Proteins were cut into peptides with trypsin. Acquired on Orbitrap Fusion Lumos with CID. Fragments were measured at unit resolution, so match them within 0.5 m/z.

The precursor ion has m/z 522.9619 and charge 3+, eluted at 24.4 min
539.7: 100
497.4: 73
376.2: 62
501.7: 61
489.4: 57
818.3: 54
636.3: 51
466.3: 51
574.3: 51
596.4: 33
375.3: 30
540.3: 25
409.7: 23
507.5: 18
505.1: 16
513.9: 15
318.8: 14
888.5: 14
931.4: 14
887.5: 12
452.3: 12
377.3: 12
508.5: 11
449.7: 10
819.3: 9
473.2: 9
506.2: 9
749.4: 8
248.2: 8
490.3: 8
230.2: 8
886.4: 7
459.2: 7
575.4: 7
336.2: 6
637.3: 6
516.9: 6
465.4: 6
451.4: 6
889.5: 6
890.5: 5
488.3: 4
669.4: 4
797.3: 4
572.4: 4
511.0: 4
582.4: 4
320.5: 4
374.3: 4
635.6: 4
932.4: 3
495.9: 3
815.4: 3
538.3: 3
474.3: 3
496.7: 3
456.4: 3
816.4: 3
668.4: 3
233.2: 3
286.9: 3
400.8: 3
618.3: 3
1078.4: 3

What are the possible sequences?
1. [+229.1629]-QTDPM[+15.9949]IM[+15.9949]LK[+229.1629], secure, 99%

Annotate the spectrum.
y3++: 318.8
b4++: 336.2
y4++: 375.3
y1+: 376.2
y1+ isotope: 377.3
b5++: 409.7
b2+: 459.2
b6++: 466.3
y2+: 489.4
y2+ isotope: 490.3
y6++: 497.4
b7++: 539.7
b3+: 574.3
b3+ isotope: 575.4
b8++: 596.4
y3-H2O+: 618.3
y3+: 636.3
y3+ isotope: 637.3
y4+: 749.4
b5+: 818.3
b5+ isotope: 819.3
b6+: 931.4
b6+ isotope: 932.4
b7+: 1078.4

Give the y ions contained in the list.
y1, y2, y3, y4 and y6.

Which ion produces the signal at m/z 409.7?
m/z 409.7 is assigned as b5++, that is, the first 5 residues (QTDPM), charge 2+.